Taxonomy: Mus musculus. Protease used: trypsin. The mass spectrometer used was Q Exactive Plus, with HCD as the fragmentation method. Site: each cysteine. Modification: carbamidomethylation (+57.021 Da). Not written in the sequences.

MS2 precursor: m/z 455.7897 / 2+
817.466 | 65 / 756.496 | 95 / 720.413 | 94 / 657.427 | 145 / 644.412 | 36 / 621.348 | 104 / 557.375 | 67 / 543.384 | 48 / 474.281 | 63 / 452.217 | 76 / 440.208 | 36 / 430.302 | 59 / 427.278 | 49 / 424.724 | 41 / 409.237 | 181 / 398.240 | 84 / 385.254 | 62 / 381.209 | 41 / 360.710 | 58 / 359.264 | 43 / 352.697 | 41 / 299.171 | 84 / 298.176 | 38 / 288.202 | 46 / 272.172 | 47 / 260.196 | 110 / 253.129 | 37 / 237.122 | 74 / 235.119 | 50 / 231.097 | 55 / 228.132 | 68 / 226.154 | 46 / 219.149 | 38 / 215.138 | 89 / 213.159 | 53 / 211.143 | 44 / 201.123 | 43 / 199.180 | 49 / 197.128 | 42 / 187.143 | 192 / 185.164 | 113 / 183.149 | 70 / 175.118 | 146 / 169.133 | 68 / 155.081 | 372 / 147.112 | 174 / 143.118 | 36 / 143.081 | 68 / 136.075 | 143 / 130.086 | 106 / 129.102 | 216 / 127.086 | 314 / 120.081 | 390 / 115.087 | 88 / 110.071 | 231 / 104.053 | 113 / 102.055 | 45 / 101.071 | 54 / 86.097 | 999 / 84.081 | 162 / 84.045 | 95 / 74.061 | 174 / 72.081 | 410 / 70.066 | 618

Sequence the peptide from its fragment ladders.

At charge 2+, a precursor m/z of 455.7897 gives a neutral mass of 909.565 Da.

y ladder as read from the C-terminus, with water plus a proton (19.018) as the base:
y1 147.112: +128.094 = K
y2 260.196: +113.084 = L/I
y3 359.264: +99.068 = V
y4 430.302: +71.038 = A
y5 543.384: +113.082 = L/I
y6 657.427: +114.043 = N
y7 756.496: +99.069 = V
Subtract the last y ion from the whole peptide (MH+): 154.08 = a gap (could be G + P, in either order)

Putting the steps together: [154.08 Da]VNLAVLK. This is not a full sequence. Leu and Ile weigh the same, so both are written L.

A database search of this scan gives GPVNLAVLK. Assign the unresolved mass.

Gap 154.08 -> GP (154.074)
Calculated mass 909.565 Da; observed 909.565 Da.

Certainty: high, 99%
Ions assigned: immonium P (70.066), immonium V (72.081), immonium K-NH3 (84.081), immonium L/I (86.097), a2 (127.086), y1-H2O (129.102), y1-NH3 (130.086), y1 (147.112), b2 (155.081), internal PV-CO (169.133), internal VL-CO (185.164), internal PV (197.128), internal VL (213.159), a3 (226.154), internal NL (228.132), y2 (260.196), internal NLA (299.171), y3 (359.264), internal VNLA (398.240), y8^2 (427.278), y4 (430.302), y5 (543.384), y6 (657.427), y7 (756.496)